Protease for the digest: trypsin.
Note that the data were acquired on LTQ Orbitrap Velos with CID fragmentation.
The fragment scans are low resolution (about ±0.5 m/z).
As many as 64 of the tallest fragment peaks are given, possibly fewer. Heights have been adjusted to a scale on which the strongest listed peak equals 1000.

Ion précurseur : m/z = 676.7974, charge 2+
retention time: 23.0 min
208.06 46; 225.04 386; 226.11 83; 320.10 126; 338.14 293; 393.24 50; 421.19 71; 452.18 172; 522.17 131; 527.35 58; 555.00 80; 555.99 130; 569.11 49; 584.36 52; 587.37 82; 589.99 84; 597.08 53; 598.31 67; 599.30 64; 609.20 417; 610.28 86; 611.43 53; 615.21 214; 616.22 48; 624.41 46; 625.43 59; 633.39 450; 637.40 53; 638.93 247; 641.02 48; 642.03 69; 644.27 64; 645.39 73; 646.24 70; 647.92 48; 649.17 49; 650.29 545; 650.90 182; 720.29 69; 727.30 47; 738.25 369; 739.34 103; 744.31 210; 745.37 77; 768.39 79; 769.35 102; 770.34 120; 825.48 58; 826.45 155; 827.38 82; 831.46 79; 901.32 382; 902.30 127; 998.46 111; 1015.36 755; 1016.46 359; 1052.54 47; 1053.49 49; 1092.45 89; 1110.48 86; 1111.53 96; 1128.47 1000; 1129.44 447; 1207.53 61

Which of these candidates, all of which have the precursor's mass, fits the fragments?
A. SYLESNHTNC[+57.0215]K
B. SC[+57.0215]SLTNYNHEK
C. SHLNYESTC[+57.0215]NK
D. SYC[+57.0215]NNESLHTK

SHLNYESTC[+57.0215]NK (C).

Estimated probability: 99%
Fragment annotation:
208.06 → b(2)-NH3
225.04 → b(2)
320.10 → b(3)-H2O
338.14 → b(3)
421.19 → y(3)
452.18 → b(4)
522.17 → y(4)
598.31 → b(5)-NH3
609.20 → y(5)
610.28 → y(5) isotope
615.21 → b(5)
616.22 → b(5) isotope
633.39 → y(10)++
720.29 → y(6)-H2O
727.30 → b(6)-NH3
738.25 → y(6)
739.34 → y(6) isotope
744.31 → b(6)
745.37 → b(6) isotope
831.46 → b(7)
901.32 → y(7)
902.30 → y(7) isotope
1015.36 → y(8)
1016.46 → y(8) isotope
1092.45 → b(9)
1110.48 → y(9)-H2O
1128.47 → y(9)
1129.44 → y(9) isotope